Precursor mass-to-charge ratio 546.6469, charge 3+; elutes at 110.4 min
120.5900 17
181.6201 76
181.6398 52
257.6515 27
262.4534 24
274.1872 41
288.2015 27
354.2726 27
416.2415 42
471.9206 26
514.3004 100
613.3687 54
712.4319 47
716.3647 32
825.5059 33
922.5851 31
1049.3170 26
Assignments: y4 (514.3004), y5 (613.3687), y6 (712.4319), y7 (825.5059), b6 (716.3647), y8 (922.5851), y4++ (257.6515)
Call: M(+15.99)ILDNLPLVVPIER
Probability correct: 90%
Could also be: nothing close
PTMs: oxidation on M1
Precursor mass error: -2.0 ppm
Intensity explained: 47%
Bonds covered: 5 of 13
Measured neutral mass: 1636.919 Da
Termini: one end was not made by the enzyme
Stretches of unproven order: M1-L6, P11-R14

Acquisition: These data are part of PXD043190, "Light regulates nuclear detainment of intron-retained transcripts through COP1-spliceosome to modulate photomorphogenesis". The sample originates from Arabidopsis thaliana. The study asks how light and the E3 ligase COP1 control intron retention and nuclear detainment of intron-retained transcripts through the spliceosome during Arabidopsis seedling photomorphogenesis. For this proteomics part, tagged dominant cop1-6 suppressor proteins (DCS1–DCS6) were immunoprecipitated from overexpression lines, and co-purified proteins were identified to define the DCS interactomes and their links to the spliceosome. Sample conditions: genotype: DCS1 overexpression (YFP tag); treatment: immunoprecipitation bait DCS1 (YFP tag). Cleavage enzyme: trypsin. Mass spectrometer Orbitrap Fusion, fragmentation HCD.